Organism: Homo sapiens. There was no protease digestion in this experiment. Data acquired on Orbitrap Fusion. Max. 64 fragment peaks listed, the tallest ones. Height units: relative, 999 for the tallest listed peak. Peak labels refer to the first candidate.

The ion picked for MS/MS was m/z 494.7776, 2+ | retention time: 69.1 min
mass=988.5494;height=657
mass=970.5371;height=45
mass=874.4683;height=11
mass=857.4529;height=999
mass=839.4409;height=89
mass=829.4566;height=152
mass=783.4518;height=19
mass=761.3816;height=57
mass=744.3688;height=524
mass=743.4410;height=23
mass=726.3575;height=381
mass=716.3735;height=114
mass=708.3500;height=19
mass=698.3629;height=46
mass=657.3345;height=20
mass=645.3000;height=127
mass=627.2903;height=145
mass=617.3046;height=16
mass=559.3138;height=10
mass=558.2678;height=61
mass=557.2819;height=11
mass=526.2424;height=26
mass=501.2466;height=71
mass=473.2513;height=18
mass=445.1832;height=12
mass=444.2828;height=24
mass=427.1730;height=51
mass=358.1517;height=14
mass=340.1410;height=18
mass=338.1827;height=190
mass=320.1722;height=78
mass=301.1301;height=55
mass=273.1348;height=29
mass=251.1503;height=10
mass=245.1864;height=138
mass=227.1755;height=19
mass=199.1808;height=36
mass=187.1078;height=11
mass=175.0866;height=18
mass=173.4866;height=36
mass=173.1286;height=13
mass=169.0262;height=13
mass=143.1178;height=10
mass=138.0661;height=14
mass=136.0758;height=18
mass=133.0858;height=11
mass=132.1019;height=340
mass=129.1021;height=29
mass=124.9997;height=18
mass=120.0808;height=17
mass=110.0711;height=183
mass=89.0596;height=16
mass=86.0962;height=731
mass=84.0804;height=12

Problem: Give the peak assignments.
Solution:
86.0962: immonium L/I
110.0711: immonium H
132.1019: y1
136.0758: immonium Y
173.1286: a2
187.1078: int SV
227.1755: y2-H2O
245.1864: y2
251.1503: int LH
273.1348: int HY-CO
301.1301: int HY
320.1722: b3-H2O
338.1827: b3
358.1517: int HYG
445.1832: int HYGS
473.2513: a4
501.2466: b4
558.2678: b5
617.3046: a6
627.2903: b6-H2O
645.3000: b6
716.3735: a7
726.3575: b7-H2O
744.3688: b7
829.4566: a8
839.4409: b8-H2O
857.4529: b8
988.5494: prec

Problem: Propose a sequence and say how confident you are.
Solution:
  SLHYGSVLL [high, 99%]